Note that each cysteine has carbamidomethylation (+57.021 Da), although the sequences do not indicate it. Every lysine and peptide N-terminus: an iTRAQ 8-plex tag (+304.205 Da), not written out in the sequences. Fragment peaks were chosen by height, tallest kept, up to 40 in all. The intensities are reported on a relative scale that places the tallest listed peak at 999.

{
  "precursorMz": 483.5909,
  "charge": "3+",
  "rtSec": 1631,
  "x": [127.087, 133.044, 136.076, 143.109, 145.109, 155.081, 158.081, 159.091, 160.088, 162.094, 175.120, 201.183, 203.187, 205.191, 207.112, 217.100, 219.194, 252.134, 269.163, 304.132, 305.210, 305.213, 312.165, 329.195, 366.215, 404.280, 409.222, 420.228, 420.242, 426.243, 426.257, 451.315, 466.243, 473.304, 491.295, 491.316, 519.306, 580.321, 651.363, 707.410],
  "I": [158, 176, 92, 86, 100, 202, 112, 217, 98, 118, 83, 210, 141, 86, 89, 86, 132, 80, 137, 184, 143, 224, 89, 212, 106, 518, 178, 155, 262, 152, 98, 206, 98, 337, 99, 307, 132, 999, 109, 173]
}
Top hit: VSFCAPGPPGR [almost certain]
Modifications: only the fixed ones | Formula: C57[13C]7H101N18[15N]O17S | Mass error: -2.8 ppm | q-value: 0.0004 | Observed mass: 1447.751 Da
Peak labels: 580.321 [y6] | 404.280 [b1] | 473.304 [b2-H2O] | 491.316 [b2] | 305.213 [cleaved tag] | 329.195 [y3] | 155.081 [internal-PG] | 409.222 [y4-NH3] | 133.044 [Imm-C(cam)] | 127.087 [internal-PG-CO] | 426.243 [y4] | 651.363 [y7] | 466.243 [y5-NH3] | 312.165 [y3-NH3] | 175.120 [y1] | 252.134 [internal-PGP]

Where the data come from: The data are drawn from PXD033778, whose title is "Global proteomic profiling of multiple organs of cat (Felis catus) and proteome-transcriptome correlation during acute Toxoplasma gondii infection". Material from Felis catus was analysed. The sample: time: 7 days post-infection. The protease used was trypsin. Acquisition was done on TripleTOF 5600.